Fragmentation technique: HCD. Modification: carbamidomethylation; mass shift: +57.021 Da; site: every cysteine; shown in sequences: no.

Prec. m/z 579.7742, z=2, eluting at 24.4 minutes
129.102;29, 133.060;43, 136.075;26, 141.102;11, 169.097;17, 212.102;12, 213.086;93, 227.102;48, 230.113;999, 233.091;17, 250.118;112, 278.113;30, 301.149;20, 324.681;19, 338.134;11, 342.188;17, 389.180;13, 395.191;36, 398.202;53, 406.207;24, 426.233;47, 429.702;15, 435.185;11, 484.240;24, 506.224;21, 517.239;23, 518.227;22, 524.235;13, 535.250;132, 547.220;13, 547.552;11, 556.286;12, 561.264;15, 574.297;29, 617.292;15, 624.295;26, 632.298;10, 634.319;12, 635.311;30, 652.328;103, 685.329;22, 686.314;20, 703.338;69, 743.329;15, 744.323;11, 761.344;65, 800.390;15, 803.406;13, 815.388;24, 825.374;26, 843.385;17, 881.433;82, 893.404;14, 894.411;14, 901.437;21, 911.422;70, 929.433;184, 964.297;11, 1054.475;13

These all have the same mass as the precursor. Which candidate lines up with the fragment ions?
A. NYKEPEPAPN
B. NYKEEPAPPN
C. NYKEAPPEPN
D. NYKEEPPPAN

A = NYKEPEPAPN. In terms of matched b and y ions, the counts are 13 for A, 10 for B, 10 for C and 10 for D.

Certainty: almost certain, 99%
Assignments: 133.060 is y1 +N | 230.113 is y2 +P | 301.149 is y3 +A | 398.202 is y4 +P | 624.295 is y6 +PE | 881.433 is y8 +KE | 278.113 is b2 +NY | 406.207 is b3 +K | 535.250 is b4 +E | 632.298 is b5 +P | 761.344 is b6 +E | 429.702 is b7++ +P | 929.433 is b8 +A | 212.102 is y2-H2O | 213.086 is y2-NH3 | 389.180 is b3-NH3 | 517.239 is b4-H2O | 518.227 is b4-NH3 | 743.329 is b6-H2O | 744.323 is b6-NH3 | 911.422 is b8-H2O | 250.118 is a2 | 901.437 is a8 | 141.102 is int PA-CO | 169.097 is int PA | 227.102 is int EP | 395.191 is int PEPA | 484.240 is int KEPE | 136.075 is imm Y